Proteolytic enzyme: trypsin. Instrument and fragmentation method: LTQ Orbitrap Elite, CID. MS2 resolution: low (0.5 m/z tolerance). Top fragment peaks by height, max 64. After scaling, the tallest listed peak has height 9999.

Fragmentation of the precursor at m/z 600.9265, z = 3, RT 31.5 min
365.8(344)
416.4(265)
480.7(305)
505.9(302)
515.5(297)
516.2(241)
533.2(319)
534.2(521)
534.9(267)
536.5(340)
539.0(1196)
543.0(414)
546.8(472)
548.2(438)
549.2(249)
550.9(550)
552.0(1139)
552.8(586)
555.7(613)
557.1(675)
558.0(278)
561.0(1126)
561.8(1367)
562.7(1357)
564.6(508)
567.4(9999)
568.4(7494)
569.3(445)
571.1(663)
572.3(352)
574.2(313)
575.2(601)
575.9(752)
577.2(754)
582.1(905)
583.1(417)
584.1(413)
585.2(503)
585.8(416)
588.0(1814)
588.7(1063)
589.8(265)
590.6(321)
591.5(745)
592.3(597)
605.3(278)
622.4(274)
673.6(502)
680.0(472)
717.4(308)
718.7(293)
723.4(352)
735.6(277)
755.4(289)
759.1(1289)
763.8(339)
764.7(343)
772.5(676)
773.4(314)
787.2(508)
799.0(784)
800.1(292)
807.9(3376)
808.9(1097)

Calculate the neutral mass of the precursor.
1799.758 Da, from (m/z − 1.00728) × 3.

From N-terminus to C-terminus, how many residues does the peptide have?
Its length is 16 residues.

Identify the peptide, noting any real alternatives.
SVAGKDDNADT(+79.97)DQEKK (0.99)

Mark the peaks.
807.9 y14++, 759.1 y14-H3PO4++, 539.0 y14+++